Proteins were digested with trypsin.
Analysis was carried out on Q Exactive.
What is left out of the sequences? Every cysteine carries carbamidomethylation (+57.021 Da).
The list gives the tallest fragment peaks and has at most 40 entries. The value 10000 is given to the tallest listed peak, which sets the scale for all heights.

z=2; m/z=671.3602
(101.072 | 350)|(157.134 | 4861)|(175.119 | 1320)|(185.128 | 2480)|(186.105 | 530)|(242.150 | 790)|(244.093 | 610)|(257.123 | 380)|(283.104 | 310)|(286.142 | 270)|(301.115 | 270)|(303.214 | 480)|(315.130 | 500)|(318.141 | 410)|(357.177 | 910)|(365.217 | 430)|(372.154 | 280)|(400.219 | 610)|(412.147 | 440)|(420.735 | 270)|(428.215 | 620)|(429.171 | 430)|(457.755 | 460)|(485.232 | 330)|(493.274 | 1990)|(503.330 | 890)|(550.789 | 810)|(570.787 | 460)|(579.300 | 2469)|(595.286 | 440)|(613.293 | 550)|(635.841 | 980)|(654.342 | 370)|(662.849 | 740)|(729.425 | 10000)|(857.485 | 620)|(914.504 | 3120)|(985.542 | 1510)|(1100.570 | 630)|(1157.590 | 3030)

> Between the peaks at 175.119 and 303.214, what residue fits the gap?
The difference is 128.095, which corresponds to lysine (K), residue mass 128.095.

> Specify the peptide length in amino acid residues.
The peptide is 13 residues long.

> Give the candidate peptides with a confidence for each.
  ALGN(+0.98)AGQPESIKR	99%

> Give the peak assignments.
101.072 is Q immonium, 157.134 is a2, 175.119 is y1, 185.128 is b2, 242.150 is b3, 244.093 is internal-GN(+0.98)A, 257.123 is internal-AGQ, 286.142 is internal-LGN(+0.98), 301.115 is internal-GN(+0.98)AG, 303.214 is y2, 357.177 is b4, 365.217 is y6++, 372.154 is internal-N(+0.98)AGQ, 400.219 is a5, 420.735 is y7-NH3++, 428.215 is b5, 457.755 is y8++, 485.232 is b6, 493.274 is y9++, 503.330 is y4, 550.789 is y10++, 570.787 is y11-NH3++, 579.300 is y11++, 595.286 is b7-H2O, 613.293 is b7, 635.841 is y12++, 662.849 is precursor-NH3++, 729.425 is y6, 857.485 is y7, 914.504 is y8, 985.542 is y9, 1100.570 is y10, 1157.590 is y11

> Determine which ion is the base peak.
m/z 729.425: y6, the last 6 residues (PESIKR), charge 1+.